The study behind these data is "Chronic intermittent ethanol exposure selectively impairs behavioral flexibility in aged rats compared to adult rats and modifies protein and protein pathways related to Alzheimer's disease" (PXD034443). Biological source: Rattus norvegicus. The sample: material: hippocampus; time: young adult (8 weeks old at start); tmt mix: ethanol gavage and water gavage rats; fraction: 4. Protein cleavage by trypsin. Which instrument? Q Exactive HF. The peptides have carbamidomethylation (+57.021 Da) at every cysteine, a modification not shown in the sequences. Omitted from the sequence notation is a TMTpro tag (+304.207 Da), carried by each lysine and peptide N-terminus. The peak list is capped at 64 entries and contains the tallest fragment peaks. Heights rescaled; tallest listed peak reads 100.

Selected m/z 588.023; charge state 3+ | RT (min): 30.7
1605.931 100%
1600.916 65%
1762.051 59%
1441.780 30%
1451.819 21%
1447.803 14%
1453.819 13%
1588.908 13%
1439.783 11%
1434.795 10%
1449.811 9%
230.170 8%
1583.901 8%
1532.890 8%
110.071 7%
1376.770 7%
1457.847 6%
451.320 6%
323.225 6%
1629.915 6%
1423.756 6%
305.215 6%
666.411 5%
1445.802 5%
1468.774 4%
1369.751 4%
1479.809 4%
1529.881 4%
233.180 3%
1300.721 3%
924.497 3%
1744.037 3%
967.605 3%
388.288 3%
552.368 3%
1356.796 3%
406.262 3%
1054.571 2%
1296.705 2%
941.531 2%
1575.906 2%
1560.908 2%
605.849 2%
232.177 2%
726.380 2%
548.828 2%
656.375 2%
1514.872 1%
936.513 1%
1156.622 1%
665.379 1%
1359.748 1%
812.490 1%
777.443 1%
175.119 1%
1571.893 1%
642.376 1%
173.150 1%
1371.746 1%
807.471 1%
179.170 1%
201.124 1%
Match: TKEENTK
Estimated confidence: 0.90
Calculated monoisotopic mass: 1761.0454 Da; Share of listed intensity explained: 19%; Backbone bonds with an ion: 6 of 6; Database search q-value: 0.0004; Neutral mass: 1761.047 Da
Fragment ions:
305.215,whole tag
406.262,b1
451.320,y1
548.828,b4++
552.368,y2
605.849,b5++
656.375,b6++
666.411,y3
777.443,y4-H2O
924.497,y5
967.605,b3
1356.796,y6
1762.051,p